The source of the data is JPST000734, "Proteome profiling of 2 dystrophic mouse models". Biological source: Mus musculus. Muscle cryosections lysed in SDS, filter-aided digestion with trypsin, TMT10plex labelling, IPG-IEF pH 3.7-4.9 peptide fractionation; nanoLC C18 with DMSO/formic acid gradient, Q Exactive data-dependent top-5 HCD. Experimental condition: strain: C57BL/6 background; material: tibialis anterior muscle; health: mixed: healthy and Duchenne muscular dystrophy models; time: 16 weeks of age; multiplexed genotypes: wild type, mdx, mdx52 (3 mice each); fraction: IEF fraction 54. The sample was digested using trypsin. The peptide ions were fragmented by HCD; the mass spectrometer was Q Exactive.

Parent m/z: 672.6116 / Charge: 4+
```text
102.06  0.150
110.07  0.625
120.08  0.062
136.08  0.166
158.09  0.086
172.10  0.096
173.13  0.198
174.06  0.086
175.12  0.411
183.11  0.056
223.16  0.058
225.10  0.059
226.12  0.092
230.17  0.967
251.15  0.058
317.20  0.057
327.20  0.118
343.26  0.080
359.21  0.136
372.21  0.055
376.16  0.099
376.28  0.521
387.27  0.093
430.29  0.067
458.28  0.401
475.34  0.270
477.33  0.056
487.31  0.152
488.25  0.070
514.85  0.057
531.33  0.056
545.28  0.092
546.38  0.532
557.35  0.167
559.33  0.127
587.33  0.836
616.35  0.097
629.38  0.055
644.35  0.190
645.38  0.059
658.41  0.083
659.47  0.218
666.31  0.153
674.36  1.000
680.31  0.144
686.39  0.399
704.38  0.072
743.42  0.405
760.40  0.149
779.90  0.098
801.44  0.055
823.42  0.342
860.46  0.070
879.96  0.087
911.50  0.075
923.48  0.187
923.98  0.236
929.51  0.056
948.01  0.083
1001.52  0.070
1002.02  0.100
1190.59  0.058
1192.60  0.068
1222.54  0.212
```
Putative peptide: [TMT6plex]-K[Succinyl]EVGVSISGSTVREEHFEVLR
Chance of being right: 0.90
Calculated mass: 2686.4129 Da
Explained intensity: 49%
Bonds covered: 10 of 20
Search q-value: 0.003
Species: Mus musculus
Precursor neutral mass: 2686.417 Da
Residues whose order the peaks leave open: G9-E18, V19-L20
Assigned peaks: 102.06 = imm(E), 110.07 = imm(H), 120.08 = imm(F), 158.09 = y1-NH3, 175.12 = y1, 230.17 = whole tag, 372.21 = b4 2+, 387.27 = y3, 430.29 = a1, 458.28 = b1, 559.33 = a2, 587.33 = b2, 645.38 = y5-H2O, 686.39 = b3, 743.42 = b4, 779.90 = y13 2+, 823.42 = y14 2+, 911.50 = b6-H2O, 923.48 = y16 2+, 923.98 = y16 2+ isotope, 929.51 = b6, 1001.52 = y18 2+, 1002.02 = y18 2+ isotope